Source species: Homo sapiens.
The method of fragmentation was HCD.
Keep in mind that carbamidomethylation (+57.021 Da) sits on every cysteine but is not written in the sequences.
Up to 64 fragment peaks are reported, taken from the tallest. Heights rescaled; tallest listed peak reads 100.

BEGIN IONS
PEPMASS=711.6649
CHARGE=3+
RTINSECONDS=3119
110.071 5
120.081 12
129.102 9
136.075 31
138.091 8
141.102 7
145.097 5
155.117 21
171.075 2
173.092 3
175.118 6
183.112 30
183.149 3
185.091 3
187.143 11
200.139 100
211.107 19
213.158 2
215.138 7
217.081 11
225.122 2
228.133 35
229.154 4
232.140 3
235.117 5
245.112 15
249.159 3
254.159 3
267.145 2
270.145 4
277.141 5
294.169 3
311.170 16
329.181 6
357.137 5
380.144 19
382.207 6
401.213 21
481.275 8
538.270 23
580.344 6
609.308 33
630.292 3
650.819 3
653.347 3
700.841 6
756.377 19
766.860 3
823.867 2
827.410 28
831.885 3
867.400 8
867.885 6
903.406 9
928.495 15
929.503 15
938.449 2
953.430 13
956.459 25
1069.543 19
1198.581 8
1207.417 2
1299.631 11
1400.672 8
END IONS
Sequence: NLTASDMTTELEAFAHRPE (confident)
Mods: none | Chemical formula: C90H141N25O33S | Error: -5.4 ppm | Intensity explained: 64% | Bond coverage: 15 of 18 | Observed mass: 2131.973 Da | Order taken from the database: N1-L2, D6-M7, P18-E19
Fragment annotation: 245.112 is y2+; 401.213 is y3+; 538.270 is y4+; 609.308 is y5+; 756.377 is y6+; 827.410 is y7+; 956.459 is y8+; 1069.543 is y9+; 1198.581 is y10+; 1299.631 is y11+; 1400.672 is y12+; 700.841 is y12++; 823.867 is y14++; 867.400 is y15++; 953.430 is y17++; 228.133 is b2+; 329.181 is b3+; 938.449 is y8-H2O+; 211.107 is b2-NH3+; 311.170 is b3-H2O+; 382.207 is b4-H2O+; 200.139 is a2+; 145.097 is internal TA-CO; 173.092 is internal TA; 187.143 is internal LT-CO; 215.138 is internal LT; 254.159 is internal RP; 110.071 is immonium H; 120.081 is immonium F